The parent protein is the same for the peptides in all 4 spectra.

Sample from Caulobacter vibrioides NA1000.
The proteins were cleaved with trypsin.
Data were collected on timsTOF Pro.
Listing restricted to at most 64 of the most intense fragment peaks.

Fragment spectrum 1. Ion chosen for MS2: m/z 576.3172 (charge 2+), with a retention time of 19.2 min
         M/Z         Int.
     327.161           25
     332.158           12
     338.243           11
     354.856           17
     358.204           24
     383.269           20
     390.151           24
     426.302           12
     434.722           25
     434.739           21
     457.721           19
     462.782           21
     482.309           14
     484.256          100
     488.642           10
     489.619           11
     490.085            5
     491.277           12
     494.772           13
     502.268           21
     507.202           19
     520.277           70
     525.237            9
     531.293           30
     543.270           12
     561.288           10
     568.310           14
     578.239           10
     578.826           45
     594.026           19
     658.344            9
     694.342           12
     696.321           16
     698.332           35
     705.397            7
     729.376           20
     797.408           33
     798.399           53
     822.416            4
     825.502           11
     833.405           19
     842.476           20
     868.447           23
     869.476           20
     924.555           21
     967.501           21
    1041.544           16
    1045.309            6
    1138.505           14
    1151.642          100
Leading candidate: LAVAVHNHYK
Match confidence: secure, 99%
Marked peaks: 434.722 [y7++], 484.256 [y8++], 561.288 [y4], 698.332 [y5], 705.397 [b7], 797.408 [y6], 842.476 [b8], 868.447 [y7], 967.501 [y8]

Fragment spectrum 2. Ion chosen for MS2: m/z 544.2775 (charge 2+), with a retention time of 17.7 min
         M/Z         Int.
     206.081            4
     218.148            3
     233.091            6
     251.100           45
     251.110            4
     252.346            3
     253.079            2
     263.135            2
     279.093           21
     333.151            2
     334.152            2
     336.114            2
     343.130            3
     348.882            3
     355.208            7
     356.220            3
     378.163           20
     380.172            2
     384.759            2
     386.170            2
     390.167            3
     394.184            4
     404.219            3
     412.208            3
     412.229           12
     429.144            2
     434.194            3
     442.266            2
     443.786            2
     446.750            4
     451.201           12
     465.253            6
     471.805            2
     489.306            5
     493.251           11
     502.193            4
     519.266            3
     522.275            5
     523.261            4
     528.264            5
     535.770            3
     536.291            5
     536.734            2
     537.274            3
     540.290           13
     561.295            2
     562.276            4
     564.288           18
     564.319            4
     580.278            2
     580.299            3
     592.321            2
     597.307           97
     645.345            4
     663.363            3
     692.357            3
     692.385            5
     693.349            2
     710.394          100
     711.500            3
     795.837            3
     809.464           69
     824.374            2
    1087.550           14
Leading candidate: DYVIGQGHAK
Match confidence: secure, 99%
Marked peaks: 218.148 [y2], 251.100 [a2], 279.093 [b2], 355.208 [y3], 378.163 [b3], 394.184 [QGHA internal], 412.229 [y4], 523.261 [y5-NH3], 535.770 [parent-NH3++], 540.290 [y5], 580.278 [y6-NH3], 597.307 [y6], 710.394 [y7], 809.464 [y8], 1087.550 [parent]

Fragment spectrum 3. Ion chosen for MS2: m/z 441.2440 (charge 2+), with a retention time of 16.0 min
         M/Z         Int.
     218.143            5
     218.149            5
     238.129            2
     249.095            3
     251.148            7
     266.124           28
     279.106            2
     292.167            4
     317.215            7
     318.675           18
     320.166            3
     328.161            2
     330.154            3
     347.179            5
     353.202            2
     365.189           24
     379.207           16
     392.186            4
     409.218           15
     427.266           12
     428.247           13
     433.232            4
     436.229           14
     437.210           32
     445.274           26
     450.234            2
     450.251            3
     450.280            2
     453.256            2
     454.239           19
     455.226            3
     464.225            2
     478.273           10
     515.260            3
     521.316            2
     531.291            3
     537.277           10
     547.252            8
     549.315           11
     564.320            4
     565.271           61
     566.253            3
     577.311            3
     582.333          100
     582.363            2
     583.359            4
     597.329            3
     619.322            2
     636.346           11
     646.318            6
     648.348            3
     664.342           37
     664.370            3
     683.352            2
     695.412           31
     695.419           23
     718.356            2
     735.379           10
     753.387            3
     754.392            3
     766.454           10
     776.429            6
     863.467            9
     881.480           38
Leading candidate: DALHQVAK
Match confidence: secure, 99%
Marked peaks: 218.149 [y2], 238.129 [HQ-CO internal], 251.148 [LH internal], 266.124 [HQ internal], 317.215 [y3], 365.189 [HQV internal], 379.207 [LHQ internal], 409.218 [a4], 427.266 [y4-H2O], 428.247 [y4-NH3], 436.229 [HQVA internal], 437.210 [b4], 445.274 [y4], 478.273 [LHQV internal], 537.277 [a5], 565.271 [b5], 582.333 [y5], 636.346 [a6], 664.342 [b6], 695.419 [y6], 718.356 [b7-NH3], 735.379 [b7], 766.454 [y7], 881.480 [parent]

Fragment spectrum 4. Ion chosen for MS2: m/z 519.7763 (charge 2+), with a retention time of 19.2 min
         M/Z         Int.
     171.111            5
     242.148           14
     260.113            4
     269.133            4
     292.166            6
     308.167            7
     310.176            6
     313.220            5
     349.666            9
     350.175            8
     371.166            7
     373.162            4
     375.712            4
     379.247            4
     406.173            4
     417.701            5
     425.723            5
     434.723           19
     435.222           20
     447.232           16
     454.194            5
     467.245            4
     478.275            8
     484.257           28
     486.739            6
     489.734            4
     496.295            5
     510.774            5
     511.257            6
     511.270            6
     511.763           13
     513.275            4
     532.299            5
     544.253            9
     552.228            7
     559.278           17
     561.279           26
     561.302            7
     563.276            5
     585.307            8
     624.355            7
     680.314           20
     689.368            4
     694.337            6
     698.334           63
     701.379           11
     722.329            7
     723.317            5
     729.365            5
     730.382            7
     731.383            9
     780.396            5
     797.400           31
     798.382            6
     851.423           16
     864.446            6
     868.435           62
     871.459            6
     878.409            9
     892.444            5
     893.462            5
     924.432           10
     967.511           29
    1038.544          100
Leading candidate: AVAVHNHYK
Match confidence: secure, 99%
Marked peaks: 171.111 [b2], 242.148 [b3], 292.166 [y2-H2O], 310.176 [y2], 349.666 [y5++], 434.723 [y7++], 435.222 [y7++ M+1], 447.232 [y3], 478.275 [b5], 484.257 [y8++], 510.774 [parent-H2O++], 511.270 [parent-NH3++], 544.253 [y4-NH3], 552.228 [HNHY internal], 561.279 [y4], 698.334 [y5], 701.379 [a7], 729.365 [b7], 797.400 [y6], 851.423 [y7-NH3], 864.446 [a8], 868.435 [y7], 892.444 [b8], 967.511 [y8], 1038.544 [parent]

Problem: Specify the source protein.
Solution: ATP-dependent Clp protease ATP-binding subunit ClpX (clpX, B8GX14).

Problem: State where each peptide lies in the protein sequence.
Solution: DYVIGQGHAK (75-84), LAVAVHNHYK (87-96), AVAVHNHYK (88-96), DALHQVAK (350-357).

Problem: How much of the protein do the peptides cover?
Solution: Sequence coverage: 28/420 residues, 7%.